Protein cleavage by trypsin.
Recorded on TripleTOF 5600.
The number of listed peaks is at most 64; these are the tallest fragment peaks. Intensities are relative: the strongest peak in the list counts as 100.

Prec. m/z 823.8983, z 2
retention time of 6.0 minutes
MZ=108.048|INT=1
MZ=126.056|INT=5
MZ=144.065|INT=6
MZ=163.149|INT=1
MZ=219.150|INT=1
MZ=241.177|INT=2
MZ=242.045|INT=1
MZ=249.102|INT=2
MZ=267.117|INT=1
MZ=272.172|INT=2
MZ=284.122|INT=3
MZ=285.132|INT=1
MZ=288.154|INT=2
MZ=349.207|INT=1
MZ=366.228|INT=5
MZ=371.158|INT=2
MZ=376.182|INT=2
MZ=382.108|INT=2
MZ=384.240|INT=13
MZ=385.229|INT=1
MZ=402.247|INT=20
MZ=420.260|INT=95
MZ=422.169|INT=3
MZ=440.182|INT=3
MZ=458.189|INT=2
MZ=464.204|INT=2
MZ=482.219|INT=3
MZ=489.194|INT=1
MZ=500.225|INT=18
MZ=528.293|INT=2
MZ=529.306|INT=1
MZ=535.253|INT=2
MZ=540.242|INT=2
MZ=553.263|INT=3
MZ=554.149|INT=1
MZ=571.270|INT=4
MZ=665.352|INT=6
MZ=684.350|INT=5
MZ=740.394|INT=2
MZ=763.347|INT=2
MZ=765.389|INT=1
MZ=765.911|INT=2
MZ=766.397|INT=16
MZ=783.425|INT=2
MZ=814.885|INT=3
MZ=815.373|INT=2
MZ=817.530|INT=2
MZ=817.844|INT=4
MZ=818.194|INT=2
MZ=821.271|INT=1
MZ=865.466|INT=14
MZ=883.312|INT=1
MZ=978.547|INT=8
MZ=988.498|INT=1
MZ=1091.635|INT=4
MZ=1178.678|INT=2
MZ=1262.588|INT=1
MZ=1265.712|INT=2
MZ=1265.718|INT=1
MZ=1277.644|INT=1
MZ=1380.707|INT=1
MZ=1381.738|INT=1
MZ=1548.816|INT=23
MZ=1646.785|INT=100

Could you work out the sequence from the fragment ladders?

The neutral mass is 1645.782 Da for the 2+ precursor at m/z 823.8983.

Starting from water plus a proton (19.018), the y series reads from the C-terminus:
y2 272.172: +253.154 = a gap, perhaps P + R
y4 528.293: +256.121 = a gap consistent with Q + Q
y5 665.352: +137.059 = H
y6 766.397: +101.045 = T
y7 865.466: +99.069 = V
y8 978.547: +113.081 = L/I
y9 1091.635: +113.088 = L/I
y10 1178.678: +87.043 = S
y11 1265.712: +87.034 = S
Last y ion to MH+: 381.08 = a gap, left open

From these steps alone: [381.08 Da]SSLLVTH[256.121 Da][253.154 Da]. L = Leu or Ile.

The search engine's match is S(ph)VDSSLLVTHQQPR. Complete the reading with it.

381.08 = S(ph)VD (calculated 381.094)
256.121 = QQ (calculated 256.117)
253.154 = PR (calculated 253.154)
The whole peptide comes to 1645.782 Da, against 1645.782 measured.

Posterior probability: 99%
Annotation: 272.17 = y2, 284.12 = b3-H3PO4, 371.16 = b4-H3PO4, 382.11 = b3, 458.19 = b5-H3PO4, 528.29 = y4, 571.27 = b6-H3PO4, 665.35 = y5, 684.35 = b7-H3PO4, 740.39 = y13^2+, 766.40 = y6, 783.43 = b8-H3PO4, 814.89 = parent-H2O^2+, 815.37 = parent-NH3^2+, 865.47 = y7, 978.55 = y8, 1091.64 = y9, 1178.68 = y10, 1265.71 = y11, 1277.64 = b12-H3PO4, 1380.71 = y12, 1646.79 = parent